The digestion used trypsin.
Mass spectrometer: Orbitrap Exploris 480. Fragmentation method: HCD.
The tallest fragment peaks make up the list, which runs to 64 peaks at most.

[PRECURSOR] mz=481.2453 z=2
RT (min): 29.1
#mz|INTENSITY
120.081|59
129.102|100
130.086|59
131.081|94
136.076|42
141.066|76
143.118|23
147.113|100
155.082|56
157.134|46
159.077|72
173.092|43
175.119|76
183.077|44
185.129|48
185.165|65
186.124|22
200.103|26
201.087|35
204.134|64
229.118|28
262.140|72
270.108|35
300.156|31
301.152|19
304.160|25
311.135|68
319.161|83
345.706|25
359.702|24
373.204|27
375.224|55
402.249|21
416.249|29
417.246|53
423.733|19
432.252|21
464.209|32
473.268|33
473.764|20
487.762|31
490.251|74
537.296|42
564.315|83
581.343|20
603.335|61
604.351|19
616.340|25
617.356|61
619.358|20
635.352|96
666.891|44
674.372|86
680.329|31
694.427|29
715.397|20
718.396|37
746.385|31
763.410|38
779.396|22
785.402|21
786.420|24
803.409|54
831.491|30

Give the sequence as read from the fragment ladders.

Given a precursor m/z of 481.2453 and a charge of 2+, the neutral mass equals 960.476 Da.

y ladder from the C-terminus, baseline water + proton = 19.018:
y1 147.113: +128.095 = K
y2 262.140: +115.027 = D
y3 375.224: +113.084 = L/I
y4 490.251: +115.027 = D
y5 603.335: +113.084 = L/I
y6 674.372: +71.037 = A
y7 803.409: +129.037 = E
MH+ exceeds the last y ion by 158.07, corresponding to perhaps A + S, or G + T (order unknown)

These steps get as far as <gap 158.07>EALDLDK, leaving the gaps open. Mass does not tell L from I, so L stands for either.

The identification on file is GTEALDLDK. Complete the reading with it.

158.07 Da is GT, whose residues add up to 158.069.
Calculated mass 960.476 Da; observed 960.476 Da.

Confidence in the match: 99%
Assignments:
129.102,y1-H2O
147.113,y1
131.081,a2
674.372,y6
141.066,b2-H2O
490.251,y4
159.077,b2
262.140,y2
603.335,y5
130.086,y1-NH3
375.224,y3
803.409,y7
270.108,b3-H2O
300.156,ALD internal
785.402,y7-H2O